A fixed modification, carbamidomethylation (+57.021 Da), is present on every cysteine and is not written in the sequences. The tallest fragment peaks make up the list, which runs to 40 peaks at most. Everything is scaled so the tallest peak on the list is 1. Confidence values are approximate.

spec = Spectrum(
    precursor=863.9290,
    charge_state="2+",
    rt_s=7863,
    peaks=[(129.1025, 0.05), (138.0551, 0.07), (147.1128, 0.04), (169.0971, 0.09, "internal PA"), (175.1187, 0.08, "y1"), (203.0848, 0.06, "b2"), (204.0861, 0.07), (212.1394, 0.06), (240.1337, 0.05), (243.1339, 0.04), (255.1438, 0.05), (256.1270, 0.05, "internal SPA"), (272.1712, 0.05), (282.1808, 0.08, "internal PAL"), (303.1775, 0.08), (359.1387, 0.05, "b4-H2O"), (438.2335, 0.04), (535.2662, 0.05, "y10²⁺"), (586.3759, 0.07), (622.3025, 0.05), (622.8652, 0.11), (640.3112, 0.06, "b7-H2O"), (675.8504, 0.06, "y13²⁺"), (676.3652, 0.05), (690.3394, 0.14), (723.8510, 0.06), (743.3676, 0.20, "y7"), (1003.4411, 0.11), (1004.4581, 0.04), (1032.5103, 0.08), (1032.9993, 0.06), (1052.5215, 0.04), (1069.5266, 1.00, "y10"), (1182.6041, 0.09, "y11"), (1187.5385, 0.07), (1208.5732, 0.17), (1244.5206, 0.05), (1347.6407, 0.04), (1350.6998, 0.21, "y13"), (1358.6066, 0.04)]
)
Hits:
1. MASSPALPTQPAEEAAR | fairly high, 90%
PTMs: none | Monoisotopic mass: 1725.8356 Da | Source protein: Cyclic AMP-responsive element-binding protein 1 (CREB1, P16220) | Position in protein: 254-270 | Organism: Homo sapiens | Precursor neutral mass: 1725.843 Da | Order taken from the database: M1-A2, P5-A6, P8-Q10, P11-A16

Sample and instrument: The analysed material came from Homo sapiens. Recorded for this sample: material: peripheral blood mononuclear cell nuclear extract; treatment: none (nuclear proteome); extract: nuclear extract, FASP digest; method: label-free, SAX fractionation; fraction: SAX pH 11. Peptides were fragmented with HCD.